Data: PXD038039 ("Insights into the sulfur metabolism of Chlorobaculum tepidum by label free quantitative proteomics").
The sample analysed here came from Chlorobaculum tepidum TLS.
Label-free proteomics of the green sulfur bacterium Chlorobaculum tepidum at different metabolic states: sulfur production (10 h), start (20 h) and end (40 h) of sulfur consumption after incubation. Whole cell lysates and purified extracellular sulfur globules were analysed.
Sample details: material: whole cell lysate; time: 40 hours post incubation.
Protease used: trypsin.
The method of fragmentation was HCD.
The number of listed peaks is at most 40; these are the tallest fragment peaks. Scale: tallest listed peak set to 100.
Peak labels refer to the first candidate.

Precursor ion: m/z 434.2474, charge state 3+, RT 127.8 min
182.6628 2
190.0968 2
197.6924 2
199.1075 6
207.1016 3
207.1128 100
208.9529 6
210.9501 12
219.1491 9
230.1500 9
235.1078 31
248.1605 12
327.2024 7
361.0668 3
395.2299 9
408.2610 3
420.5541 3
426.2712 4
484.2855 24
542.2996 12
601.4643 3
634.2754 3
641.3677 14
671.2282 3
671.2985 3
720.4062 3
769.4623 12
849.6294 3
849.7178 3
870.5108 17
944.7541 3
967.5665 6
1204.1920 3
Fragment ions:
- internal-PT, 199.11
- a2, 207.11
- y2-H2O, 230.15
- b2, 235.11
- y2, 248.16
- internal-PTK, 327.20
- y3, 395.23
- internal-VPTK, 426.27
- y8++, 484.29
- y4, 542.30
- y5, 641.37
- internal-PTKVFF, 720.41
- y6, 769.46
- y7, 870.51
- y8, 967.57
Rank 1: SFVPTKVFFTK - firm
PTMs: none | Calculated monoisotopic mass: 1299.7227 Da | Precursor mass error: -1.8 ppm | Intensity explained: 79% | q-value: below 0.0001 | Protein's organism: Chlorobaculum tepidum | Precursor neutral mass: 1299.720 Da | Stretches of unproven order: S1-F2, T10-K11